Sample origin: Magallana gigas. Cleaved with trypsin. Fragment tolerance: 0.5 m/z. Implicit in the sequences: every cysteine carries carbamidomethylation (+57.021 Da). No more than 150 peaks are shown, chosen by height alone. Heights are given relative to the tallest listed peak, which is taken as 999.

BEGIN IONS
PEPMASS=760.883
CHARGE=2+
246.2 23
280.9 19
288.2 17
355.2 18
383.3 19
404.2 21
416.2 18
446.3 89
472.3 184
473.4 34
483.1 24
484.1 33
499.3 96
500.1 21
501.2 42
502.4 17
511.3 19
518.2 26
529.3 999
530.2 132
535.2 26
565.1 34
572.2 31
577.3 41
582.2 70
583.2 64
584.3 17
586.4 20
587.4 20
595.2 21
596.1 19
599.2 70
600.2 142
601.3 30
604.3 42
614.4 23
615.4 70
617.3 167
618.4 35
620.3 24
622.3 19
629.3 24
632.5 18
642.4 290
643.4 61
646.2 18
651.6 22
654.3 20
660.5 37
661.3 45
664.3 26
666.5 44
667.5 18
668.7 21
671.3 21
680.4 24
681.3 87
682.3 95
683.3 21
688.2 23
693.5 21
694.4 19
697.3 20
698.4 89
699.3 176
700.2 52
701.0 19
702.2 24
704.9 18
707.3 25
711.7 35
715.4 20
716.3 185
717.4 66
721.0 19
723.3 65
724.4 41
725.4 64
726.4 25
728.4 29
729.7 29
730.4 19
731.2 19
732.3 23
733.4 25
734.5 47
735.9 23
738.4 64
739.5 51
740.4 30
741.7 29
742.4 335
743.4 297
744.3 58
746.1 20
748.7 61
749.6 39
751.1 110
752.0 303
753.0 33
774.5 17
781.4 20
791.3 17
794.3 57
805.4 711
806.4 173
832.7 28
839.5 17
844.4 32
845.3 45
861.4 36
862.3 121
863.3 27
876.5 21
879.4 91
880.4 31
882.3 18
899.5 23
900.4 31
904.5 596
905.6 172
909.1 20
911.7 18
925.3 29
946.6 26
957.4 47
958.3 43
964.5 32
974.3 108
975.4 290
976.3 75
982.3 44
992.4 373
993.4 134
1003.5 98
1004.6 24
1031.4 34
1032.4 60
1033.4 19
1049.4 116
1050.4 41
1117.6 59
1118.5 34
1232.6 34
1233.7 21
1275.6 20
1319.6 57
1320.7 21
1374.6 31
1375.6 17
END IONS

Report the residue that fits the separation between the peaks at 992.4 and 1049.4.
The two peaks differ by 57.0; this matches glycine (G), residue mass 57.0.

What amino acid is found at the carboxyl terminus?
It is lysine (K).

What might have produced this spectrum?
SNSDNVVYIGPEVK
Confidence in the match: very strong, 99%
Also possible: none

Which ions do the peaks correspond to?
246.2 y(2)+, 404.2 b(4)+, 472.3 y(4)+, 473.4 y(4)+ M+1, 518.2 b(5)+, 529.3 y(5)+, 530.2 y(5)+ M+1, 599.2 b(6)-H2O+, 600.2 b(6)-NH3+, 601.3 b(6)-NH3+ M+1, 617.3 b(6)+, 618.4 b(6)+ M+1, 642.4 y(6)+, 643.4 y(6)+ M+1, 698.4 b(7)-H2O+, 699.3 b(7)-NH3+, 700.2 b(7)-NH3+ M+1, 716.3 b(7)+, 752.0 prec-H2O++, 805.4 y(7)+, 806.4 y(7)+ M+1, 861.4 b(8)-H2O+, 862.3 b(8)-NH3+, 863.3 b(8)-NH3+ M+1, 879.4 b(8)+, 880.4 b(8)+ M+1, 904.5 y(8)+, 905.6 y(8)+ M+1, 974.3 b(9)-H2O+, 975.4 b(9)-NH3+, 976.3 b(9)-NH3+ M+1, 992.4 b(9)+, 993.4 b(9)+ M+1, 1003.5 y(9)+, 1004.6 y(9)+ M+1, 1031.4 b(10)-H2O+, 1032.4 b(10)-NH3+, 1033.4 b(10)-NH3+ M+1, 1049.4 b(10)+, 1050.4 b(10)+ M+1, 1117.6 y(10)+, 1232.6 y(11)+, 1233.7 y(11)+ M+1, 1275.6 b(12)+, 1319.6 y(12)+, 1320.7 y(12)+ M+1, 1374.6 b(13)+, 1375.6 b(13)+ M+1